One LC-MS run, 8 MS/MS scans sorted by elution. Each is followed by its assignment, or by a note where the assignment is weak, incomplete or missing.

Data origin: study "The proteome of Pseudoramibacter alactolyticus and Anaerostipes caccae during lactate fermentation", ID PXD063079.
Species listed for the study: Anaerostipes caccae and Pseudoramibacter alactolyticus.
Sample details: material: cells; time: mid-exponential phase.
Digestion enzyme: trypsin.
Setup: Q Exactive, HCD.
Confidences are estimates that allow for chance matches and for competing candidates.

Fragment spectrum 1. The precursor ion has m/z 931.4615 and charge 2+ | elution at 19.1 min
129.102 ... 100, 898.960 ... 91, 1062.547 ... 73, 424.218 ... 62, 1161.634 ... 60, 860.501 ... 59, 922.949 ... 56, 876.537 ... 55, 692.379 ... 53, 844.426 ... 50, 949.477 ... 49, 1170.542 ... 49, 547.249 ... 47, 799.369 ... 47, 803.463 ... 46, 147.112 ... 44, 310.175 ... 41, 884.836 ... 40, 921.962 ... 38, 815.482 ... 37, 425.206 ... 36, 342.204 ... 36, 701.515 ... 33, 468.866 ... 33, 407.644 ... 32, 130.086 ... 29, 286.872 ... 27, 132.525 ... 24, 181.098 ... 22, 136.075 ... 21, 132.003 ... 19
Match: KTYGNKGEAIVEM[Oxidation]NYK at M+1
Match confidence: moderate
Not ruled out: KTYGNKGEAIVEM[Oxidation]N[Deamidated]YK, very weak
Either deamidation, or the instrument picked a heavier isotope.
Marked peaks for the leading candidate: {"129.102": "y1-18", "130.086": "y1-17", "136.075": "Y immonium", "147.112": "y1", "310.175": "y2", "342.204": "internal IVE", "424.218": "y3", "547.249": "b5-17", "692.379": "b6", "799.369": "y6", "898.960": "precursor-64(2+)", "921.962": "precursor-18(2+)", "949.477": "b9", "1062.547": "b10", "1161.634": "b11"}

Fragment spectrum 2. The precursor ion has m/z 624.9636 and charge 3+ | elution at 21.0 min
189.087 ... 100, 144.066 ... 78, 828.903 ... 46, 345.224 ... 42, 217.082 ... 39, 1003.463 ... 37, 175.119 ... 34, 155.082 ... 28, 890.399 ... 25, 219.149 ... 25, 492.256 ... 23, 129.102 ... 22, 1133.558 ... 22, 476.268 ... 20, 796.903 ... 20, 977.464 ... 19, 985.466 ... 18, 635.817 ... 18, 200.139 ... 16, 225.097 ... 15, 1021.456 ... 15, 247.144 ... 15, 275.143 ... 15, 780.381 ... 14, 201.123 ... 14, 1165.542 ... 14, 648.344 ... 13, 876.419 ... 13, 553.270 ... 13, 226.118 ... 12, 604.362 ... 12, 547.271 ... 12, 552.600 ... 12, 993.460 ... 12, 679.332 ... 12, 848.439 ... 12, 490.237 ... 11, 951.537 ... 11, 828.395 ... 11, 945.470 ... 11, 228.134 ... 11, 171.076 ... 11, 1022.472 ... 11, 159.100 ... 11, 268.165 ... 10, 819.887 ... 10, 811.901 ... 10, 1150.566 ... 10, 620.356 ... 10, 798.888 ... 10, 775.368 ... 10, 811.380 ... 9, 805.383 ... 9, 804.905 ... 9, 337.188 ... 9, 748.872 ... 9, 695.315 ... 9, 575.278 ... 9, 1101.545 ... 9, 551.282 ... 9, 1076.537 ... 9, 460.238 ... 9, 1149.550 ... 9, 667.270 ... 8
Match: DTP[Oxidation]GLSH[Oxidation]GVEEDKMGIR
Match confidence: very weak
Not ruled out: DTPGLSH[Oxidation]GVEEDKM[Oxidation]GIR, very weak
The peaks do not settle the modification site.
Marked peaks for the leading candidate: {"175.119": "y1", "189.087": "a2", "217.082": "b2", "345.224": "y3", "476.268": "y4", "604.362": "y5", "819.887": "y15-18(2+)", "828.903": "y15(2+)", "848.439": "y7", "977.464": "y8", "1076.537": "y9", "1133.558": "y10"}

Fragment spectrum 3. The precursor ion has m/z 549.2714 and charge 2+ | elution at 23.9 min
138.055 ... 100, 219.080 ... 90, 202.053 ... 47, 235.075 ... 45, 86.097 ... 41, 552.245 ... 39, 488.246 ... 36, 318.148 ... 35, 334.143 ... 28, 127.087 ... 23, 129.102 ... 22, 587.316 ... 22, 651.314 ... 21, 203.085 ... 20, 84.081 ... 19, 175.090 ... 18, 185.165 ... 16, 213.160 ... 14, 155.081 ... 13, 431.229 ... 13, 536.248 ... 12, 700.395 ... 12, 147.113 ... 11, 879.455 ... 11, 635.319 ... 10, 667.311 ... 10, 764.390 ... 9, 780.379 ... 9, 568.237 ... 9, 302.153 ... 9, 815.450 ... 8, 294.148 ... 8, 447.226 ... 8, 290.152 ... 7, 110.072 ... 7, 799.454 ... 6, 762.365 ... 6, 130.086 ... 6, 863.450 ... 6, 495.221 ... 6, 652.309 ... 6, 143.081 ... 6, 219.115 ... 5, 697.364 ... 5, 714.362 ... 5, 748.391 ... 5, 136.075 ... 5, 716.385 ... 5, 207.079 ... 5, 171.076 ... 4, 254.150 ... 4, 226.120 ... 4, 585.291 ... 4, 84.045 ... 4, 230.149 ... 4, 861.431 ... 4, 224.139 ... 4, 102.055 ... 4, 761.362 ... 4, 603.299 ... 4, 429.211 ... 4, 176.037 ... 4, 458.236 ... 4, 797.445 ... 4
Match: AM[Dioxidation]VLVGGGSM[Oxidation]K
Match confidence: strong
PTMs: dioxidation on M2 and oxidation on M10 | Formula: C44H80N12O16S2 | Explained intensity: 37% | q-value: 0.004
Marked peaks: {"84.081": "K-17 immonium", "86.097": "L/I immonium", "129.102": "y1-18", "130.086": "y1-17", "147.113": "y1", "207.079": "a2", "230.149": "y2-64", "235.075": "b2", "294.148": "y2", "334.143": "b3", "429.211": "b4-18", "447.226": "b4", "488.246": "y6-64", "495.221": "y5", "552.245": "y6", "587.316": "y7-64", "651.314": "y7", "700.395": "y8-64", "764.390": "y8"}

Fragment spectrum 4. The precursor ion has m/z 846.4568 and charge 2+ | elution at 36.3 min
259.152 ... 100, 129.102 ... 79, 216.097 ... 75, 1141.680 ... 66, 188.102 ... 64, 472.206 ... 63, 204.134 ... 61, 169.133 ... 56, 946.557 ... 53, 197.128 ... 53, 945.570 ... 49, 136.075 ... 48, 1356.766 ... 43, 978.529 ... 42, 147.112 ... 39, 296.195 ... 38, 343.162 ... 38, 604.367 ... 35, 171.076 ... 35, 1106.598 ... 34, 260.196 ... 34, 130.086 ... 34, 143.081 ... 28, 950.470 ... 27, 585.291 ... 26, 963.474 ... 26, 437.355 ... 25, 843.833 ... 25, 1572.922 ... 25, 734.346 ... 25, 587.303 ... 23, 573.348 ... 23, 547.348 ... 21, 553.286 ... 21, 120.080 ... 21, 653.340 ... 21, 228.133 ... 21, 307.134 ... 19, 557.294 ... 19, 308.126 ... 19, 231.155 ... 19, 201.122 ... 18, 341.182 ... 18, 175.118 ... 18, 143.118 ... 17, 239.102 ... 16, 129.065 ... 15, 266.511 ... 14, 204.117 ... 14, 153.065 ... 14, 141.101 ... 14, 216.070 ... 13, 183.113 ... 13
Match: INDEIKGQIAEYIGK at M+1
Match confidence: very strong
PTMs: none | Formula: C75H123N19O25 | Explained intensity: 29% | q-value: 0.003
Marked peaks: {"129.102": "y1-18", "130.086": "y1-17", "136.075": "Y immonium", "147.112": "y1", "204.134": "y2", "228.133": "b2", "343.162": "b3", "472.206": "b4", "557.294": "a5", "585.291": "b5", "978.529": "y9", "1106.598": "y10"}

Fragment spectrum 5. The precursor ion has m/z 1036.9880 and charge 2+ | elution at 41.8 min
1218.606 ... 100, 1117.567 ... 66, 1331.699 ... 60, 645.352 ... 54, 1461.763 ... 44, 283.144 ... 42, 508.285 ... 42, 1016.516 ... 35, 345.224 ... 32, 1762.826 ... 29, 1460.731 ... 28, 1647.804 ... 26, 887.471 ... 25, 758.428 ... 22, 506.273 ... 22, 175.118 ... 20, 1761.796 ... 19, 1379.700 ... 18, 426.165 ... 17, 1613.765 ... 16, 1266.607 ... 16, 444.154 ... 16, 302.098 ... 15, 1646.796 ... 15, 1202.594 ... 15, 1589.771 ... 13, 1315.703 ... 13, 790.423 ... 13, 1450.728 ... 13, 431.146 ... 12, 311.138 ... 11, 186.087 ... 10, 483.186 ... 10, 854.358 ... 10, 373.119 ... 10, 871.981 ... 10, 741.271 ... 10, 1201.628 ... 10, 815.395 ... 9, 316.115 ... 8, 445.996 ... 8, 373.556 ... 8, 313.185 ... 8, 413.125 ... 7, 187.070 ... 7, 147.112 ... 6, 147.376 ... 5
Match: YFDGEELTTEEIHYGLR at M+1
Match confidence: very strong
PTMs: none | Formula: C93H134N22O32 | Explained intensity: 67% | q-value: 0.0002
Marked peaks: {"175.118": "y1", "187.070": "internal GE", "283.144": "a2", "302.098": "internal DGE", "311.138": "b2", "316.115": "internal GEE", "345.224": "y3", "426.165": "b3", "483.186": "b4", "508.285": "y4", "645.352": "y5", "741.271": "b6", "758.428": "y6", "815.395": "y14-17(2+)", "854.358": "b7", "887.471": "y7", "1016.516": "y8", "1117.567": "y9", "1218.606": "y10", "1331.699": "y11", "1460.731": "y12", "1589.771": "y13", "1646.796": "y14", "1647.804": "y14 isotope"}

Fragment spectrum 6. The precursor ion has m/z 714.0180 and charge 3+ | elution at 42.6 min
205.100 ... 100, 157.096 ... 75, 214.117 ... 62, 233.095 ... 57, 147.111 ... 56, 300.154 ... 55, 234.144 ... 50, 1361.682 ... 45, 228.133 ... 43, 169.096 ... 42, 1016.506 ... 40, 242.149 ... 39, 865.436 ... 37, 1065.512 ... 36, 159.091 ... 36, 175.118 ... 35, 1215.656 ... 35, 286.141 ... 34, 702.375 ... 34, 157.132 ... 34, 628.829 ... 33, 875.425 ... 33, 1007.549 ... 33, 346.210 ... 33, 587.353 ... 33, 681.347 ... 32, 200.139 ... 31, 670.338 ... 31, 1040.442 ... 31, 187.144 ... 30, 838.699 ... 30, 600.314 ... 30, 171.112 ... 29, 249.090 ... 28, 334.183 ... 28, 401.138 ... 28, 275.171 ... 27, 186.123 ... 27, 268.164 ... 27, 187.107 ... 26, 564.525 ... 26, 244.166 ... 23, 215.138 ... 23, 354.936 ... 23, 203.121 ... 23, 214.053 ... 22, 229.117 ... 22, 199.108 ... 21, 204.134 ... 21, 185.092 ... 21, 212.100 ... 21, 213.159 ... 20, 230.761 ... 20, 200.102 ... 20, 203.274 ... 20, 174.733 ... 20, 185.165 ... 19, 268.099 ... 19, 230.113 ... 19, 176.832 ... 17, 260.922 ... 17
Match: TMLDAVM[Oxidation]PAKEAYDAGIAAGK at M+1
Match confidence: strong
Not ruled out: TM[Oxidation]LDAVMPAKEAYDAGIAAGK at M+1, very weak
The peaks do not settle the modification site.
PTMs: oxidation on M7 | Formula: C92H151N23O31S2 | Explained intensity: 36% | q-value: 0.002
Marked peaks for the leading candidate: {"147.111": "y1", "186.123": "y2-18", "187.107": "y2-17", "200.102": "internal AAG", "204.134": "y2", "205.100": "a2", "233.095": "b2", "242.149": "internal AGI", "275.171": "y3", "286.141": "internal DAV", "300.154": "internal LDA", "346.210": "y4", "587.353": "y7", "681.347": "y14(2+)", "702.375": "y8", "865.436": "y9", "1065.512": "y11", "1361.682": "y14"}

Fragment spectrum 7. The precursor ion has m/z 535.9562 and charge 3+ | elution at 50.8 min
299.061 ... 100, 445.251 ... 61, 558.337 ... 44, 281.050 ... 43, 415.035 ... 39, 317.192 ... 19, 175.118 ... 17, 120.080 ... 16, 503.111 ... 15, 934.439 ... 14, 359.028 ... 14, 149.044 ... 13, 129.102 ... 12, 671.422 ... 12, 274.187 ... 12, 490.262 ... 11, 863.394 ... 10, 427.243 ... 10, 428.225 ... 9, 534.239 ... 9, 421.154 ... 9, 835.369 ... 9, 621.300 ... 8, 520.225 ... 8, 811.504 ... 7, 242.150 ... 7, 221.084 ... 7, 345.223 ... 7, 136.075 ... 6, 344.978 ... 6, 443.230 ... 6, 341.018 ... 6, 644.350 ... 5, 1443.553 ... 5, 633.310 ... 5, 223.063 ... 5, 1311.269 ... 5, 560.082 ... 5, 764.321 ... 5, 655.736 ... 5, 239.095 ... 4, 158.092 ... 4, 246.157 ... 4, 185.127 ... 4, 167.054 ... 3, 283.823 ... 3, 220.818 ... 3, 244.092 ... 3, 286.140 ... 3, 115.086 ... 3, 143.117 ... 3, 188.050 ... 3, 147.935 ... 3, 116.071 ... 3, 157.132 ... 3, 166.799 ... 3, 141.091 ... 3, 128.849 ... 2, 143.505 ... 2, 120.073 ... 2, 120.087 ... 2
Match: VPYC[Carbamidomethyl]ITEALIQAAR at M+1
Match confidence: very strong
PTMs: carbamidomethylation on C4 | Formula: C71H117N19O21S | Explained intensity: 36% | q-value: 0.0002
Marked peaks: {"136.075": "Y immonium", "158.092": "y1-17", "175.118": "y1", "246.157": "y2", "317.192": "y3", "421.154": "internal PYC[Carbamidomethyl]", "427.243": "y8-18(2+)", "428.225": "y4-17", "445.251": "y4", "520.225": "b4", "534.239": "internal PYC[Carbamidomethyl]I", "558.337": "y5", "633.310": "b5", "671.422": "y6", "863.394": "b7", "934.439": "b8"}

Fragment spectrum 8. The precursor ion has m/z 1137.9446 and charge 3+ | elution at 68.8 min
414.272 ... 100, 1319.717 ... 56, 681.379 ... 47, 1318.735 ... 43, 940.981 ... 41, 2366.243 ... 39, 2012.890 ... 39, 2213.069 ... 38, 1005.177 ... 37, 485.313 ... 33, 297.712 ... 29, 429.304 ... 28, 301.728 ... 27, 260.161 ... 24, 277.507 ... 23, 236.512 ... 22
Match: VLPIEELVADYHAGKVEEVFGMGTAAVVAPIGK at M+2
Match confidence: weak
Marked peaks: {"414.272": "y4", "485.313": "y5", "681.379": "b6", "1318.735": "y14"}